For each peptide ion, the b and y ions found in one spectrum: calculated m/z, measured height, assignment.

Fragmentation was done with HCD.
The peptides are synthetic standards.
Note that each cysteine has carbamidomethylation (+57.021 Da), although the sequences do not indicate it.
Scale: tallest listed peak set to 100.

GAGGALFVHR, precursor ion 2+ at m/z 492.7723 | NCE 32
129.066; 24 "b2+" / 175.119; 31 "y1+" / 186.087; 20 "b3+" / 243.109; 8 "b4+" / 312.178; 29 "y2+" /
314.146; 20 "b5+" / 336.203; 12 "y5++" / 411.246; 56 "y3+" / 428.743; 32 "y8++" / 464.262; 13 "y9++" /
558.315; 100 "y4+" / 671.399; 70 "y5+" / 742.436; 17 "y6+" / 799.457; 25 "y7+" / 856.479; 67 "y8+"

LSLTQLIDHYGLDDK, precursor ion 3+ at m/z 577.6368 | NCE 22
147.113; 2 "y1+" / 201.123; 38 "b2+" / 262.140; 14 "y2+" / 314.207; 2 "b3+" / 415.255; 4 "b4+" /
424.201; 2 "y7++" / 481.714; 3 "y8++" / 538.256; 7 "y9++" / 543.314; 2 "b5+" / 547.272; 2 "y5+" /
594.798; 10 "y10++" / 656.398; 2 "b6+" / 658.828; 15 "y11++" / 709.352; 61 "y12++" / 735.385; 6 "b13++" /
765.894; 100 "y13++" / 809.410; 75 "y14++" / 962.421; 2 "y8+" / 1075.505; 1 "y9+"

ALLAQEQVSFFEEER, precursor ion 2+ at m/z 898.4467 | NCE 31
175.119; 14 "y1+" / 185.128; 72 "b2+" / 298.213; 61 "b3+" / 304.162; 17 "y2+" / 369.250; 18 "b4+" /
433.204; 16 "y3+" / 497.308; 6 "b5+" / 562.247; 15 "y4+" / 626.351; 6 "b6+" / 709.315; 26 "y5+" /
754.409; 4 "b7+" / 853.478; 3 "b8+" / 856.384; 24 "y6+" / 943.416; 100 "y7+" / 1042.484; 48 "y8+" /
1170.543; 47 "y9+" / 1299.585; 56 "y10+" / 1427.644; 33 "y11+" / 1498.681; 29 "y12+" / 1611.765; 5 "y13+"

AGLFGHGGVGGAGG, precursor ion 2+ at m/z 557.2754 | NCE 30
129.066; 23 "b2+" / 133.061; 100 "y2+" / 204.098; 30 "y3+" / 242.150; 26 "b3+" / 261.119; 9 "y4+" /
318.141; 12 "y5+" / 427.219; 11 "b10++" / 455.730; 14 "b11++" / 491.249; 13 "b12++" / 583.299; 12 "b6+" /
668.311; 8 "y9+" / 697.342; 15 "b8+" / 725.333; 18 "y10+" / 796.410; 37 "b9+" / 853.432; 25 "b10+" /
872.401; 30 "y11+" / 910.453; 82 "b11+" / 981.490; 58 "b12+"

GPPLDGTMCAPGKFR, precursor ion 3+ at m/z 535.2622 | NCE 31
155.081; 37 "b2+" / 175.119; 5 "y1+" / 252.134; 9 "b3+" / 302.682; 7 "y5++" / 322.187; 5 "y2+" /
365.218; 2 "b4+" / 418.216; 4 "y7++" / 480.245; 3 "b5+" / 483.736; 5 "y8++" / 507.304; 4 "y4+" /
534.260; 4 "y9++" / 562.771; 14 "y10++" / 604.357; 50 "y5+" / 620.284; 25 "y11++" / 675.394; 18 "y6+" /
676.826; 17 "y12++" / 725.352; 100 "y13++" / 835.424; 29 "y7+" / 966.465; 16 "y8+" / 1067.512; 5 "y9+" /
1124.534; 11 "y10+" / 1239.561; 21 "y11+" / 1352.645; 3 "y12+"

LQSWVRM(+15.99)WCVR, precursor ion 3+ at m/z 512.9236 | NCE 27
175.119; 1 "y1+" / 242.150; 13 "b2+" / 329.182; 1 "b3+" / 462.221; 3 "y6++" / 511.755; 4 "y7++" /
604.794; 8 "y8++" / 648.310; 100 "y9++" / 712.340; 29 "y10++"

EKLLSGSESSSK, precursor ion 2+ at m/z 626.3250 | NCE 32
147.113; 5 "y1+" / 234.145; 7 "y2+" / 258.145; 21 "b2+" / 321.177; 7 "y3+" / 371.229; 50 "b3+" /
408.209; 15 "y4+" / 484.313; 12 "b4+" / 537.251; 4 "y5+" / 561.804; 15 "y11++" / 624.284; 7 "y6+" /
681.305; 37 "y7+" / 768.337; 100 "y8+" / 881.421; 76 "y9+" / 994.505; 64 "y10+"

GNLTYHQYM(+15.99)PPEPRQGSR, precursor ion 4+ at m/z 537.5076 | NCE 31
172.072; 31 "b2+" / 175.119; 8 "y1+" / 285.156; 3 "b3+" / 341.849; 5 "y9+++" / 350.696; 37 "y6++" /
415.217; 2 "y7++" / 445.215; 1 "y11+++" / 447.231; 2 "y4+" / 463.744; 13 "y8++" / 512.270; 100 "y9++" /
533.588; 42 "y13+++" / 585.788; 11 "y10++" / 587.942; 23 "y14+++" / 621.625; 30 "y15+++" / 659.320; 23 "y16+++" /
667.320; 24 "y11++" / 686.326; 5 "b6+" / 697.334; 2 "y17+++" / 700.385; 9 "y6+" / 731.349; 30 "y12++" /
799.878; 9 "y13++" / 814.384; 2 "b7+" / 977.448; 2 "b8+"

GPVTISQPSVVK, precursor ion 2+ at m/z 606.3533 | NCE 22
147.113; 7 "y1+" / 155.081; 23 "b2+" / 246.181; 9 "y2+" / 254.150; 33 "b3+" / 345.250; 1 "y3+" /
355.198; 21 "b4+" / 432.282; 1 "y4+" / 468.282; 25 "b5+" / 479.782; 3 "y9++" / 529.334; 37 "y5+" /
555.314; 6 "b6+" / 577.843; 6 "y11++" / 657.393; 16 "y6+" / 683.372; 11 "b7+" / 744.425; 100 "y7+" /
857.509; 36 "y8+" / 958.557; 70 "y9+" / 966.525; 5 "b10+" / 1057.625; 12 "y10+" / 1065.594; 6 "b11+"

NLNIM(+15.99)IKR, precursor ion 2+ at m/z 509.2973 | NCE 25
175.119; 38 "y1+" / 228.134; 34 "b2+" / 342.177; 11 "b3+" / 395.734; 25 "y6++" / 452.276; 25 "y7++" /
563.333; 26 "y4+" / 676.417; 19 "y5+" / 790.460; 100 "y6+"